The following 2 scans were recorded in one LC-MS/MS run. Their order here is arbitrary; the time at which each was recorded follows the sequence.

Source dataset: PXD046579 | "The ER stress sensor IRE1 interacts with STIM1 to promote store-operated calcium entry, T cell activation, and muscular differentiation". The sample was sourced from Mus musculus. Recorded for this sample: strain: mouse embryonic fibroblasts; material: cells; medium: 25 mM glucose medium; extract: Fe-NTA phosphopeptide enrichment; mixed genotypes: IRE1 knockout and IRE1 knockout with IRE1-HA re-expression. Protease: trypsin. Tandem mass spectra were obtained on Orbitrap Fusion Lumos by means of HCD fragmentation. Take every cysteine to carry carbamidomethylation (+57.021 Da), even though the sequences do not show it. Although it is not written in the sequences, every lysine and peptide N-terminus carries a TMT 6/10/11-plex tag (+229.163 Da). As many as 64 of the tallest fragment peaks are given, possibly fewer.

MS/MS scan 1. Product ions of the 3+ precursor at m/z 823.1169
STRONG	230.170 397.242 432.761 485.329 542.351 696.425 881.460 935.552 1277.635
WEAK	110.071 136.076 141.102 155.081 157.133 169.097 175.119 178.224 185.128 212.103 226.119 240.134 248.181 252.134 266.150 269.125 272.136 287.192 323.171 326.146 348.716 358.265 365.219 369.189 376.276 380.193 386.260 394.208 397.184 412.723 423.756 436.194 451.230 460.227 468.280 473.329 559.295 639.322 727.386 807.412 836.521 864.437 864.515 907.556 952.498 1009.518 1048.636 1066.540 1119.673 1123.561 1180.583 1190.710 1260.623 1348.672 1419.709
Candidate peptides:
1. GVVGPGPAAIAAPGGGGAGPPAVGGGGGR (0.99)
Peak assignments: y1 175.119, y6 460.227, y7 559.295, y9 727.386, y10++ 412.723, y11 881.460, y12 952.498, y13 1009.518, y14 1066.540, y15 1123.561, y16 1180.583, y17 1277.635, y17++ 639.322, y18 1348.672, y19 1419.709, b1 287.192, b2 386.260, b3 485.329, b4 542.351, b6 696.425, b8 864.515, b9 935.552, b10 1048.636, b11 1119.673, b12 1190.710, y3-NH3 272.136, y10-NH3 807.412, y11-NH3 864.437, a2 358.265, a8 836.521, a9 907.556, int(PA-CO) 141.102, int(GP) 155.081, int(AI-CO) 157.133, int(PA) 169.097, int(AI) 185.128, int(GPG) 212.103, int(GPA) 226.119, int(PAA) 240.134, int(PGP) 252.134, int(PPA) 266.150, int(PGGG) 269.125, int(PGPA) 323.171, int(PGGGG) 326.146, int(PPAV) 365.219, int(PGPAA) 394.208, int(PGGGGA) 397.184, whole tag 230.170
RT (min): 137.4

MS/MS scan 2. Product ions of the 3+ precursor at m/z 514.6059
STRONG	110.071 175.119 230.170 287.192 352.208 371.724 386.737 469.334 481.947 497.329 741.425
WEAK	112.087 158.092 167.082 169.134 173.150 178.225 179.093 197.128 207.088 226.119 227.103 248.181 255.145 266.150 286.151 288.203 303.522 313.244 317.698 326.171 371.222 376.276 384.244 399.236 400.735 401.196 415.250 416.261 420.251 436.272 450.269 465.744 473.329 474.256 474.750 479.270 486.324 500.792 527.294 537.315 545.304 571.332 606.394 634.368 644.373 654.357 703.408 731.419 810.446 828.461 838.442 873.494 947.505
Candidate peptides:
1. GPIHS(ph)PVELQR (0.99)
Peak assignments: y1 175.119, y3 416.261, y4 545.304, y5 644.373, y6 741.425, b1 287.192, b2 384.244, b3 497.329, b4++ 317.698, b5++ 401.196, y1-NH3 158.092, y2-NH3 286.151, y3-NH3 399.236, y4-H2O 527.294, y7-H3PO4 810.446, y8-H3PO4 947.505, y8-H3PO4++ 474.256, b5-H3PO4 703.408, b5-H3PO4++ 352.208, b6-H3PO4++ 400.735, b7-H3PO4++ 450.269, b9-H3PO4++ 571.332, a3 469.334, prec-H3PO4+++ 481.947, int(PV-CO) 169.134, int(PV) 197.128, int(PVE) 326.171, imm(H) 110.071, imm(R-NH3) 112.087, whole tag 230.170
RT (min): 94.5